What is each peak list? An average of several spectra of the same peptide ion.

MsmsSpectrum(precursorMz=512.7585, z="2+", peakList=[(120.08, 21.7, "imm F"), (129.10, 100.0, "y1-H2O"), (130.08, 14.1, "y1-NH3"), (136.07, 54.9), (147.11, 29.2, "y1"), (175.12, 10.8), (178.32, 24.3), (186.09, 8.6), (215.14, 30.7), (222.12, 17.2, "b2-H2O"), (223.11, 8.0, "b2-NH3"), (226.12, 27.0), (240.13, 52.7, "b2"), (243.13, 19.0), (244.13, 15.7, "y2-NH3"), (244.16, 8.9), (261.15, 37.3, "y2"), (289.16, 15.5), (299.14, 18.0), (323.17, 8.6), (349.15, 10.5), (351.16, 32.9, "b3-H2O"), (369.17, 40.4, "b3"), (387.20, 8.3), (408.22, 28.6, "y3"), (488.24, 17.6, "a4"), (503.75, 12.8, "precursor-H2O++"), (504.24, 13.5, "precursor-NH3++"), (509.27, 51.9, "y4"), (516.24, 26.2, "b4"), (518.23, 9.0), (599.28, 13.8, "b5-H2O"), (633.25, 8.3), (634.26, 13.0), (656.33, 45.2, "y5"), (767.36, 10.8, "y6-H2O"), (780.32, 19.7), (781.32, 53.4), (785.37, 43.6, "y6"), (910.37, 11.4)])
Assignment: E(-18.01)KEFTFNK [0.99]
Mods: cyclisation to pyroglutamate on E1 | Molecular formula: C48H69N11O14 | Monoisotopic mass: 1023.5025 Da | Backbone bonds with an ion: 6 of 7 | Protein match: D-alanyl-D-alanine carboxypeptidase DacC (dacC, P08506) | Order not fixed by the main ion series: E1-K2

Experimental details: The biological material was derived from Escherichia coli. How were the ions fragmented? By HCD.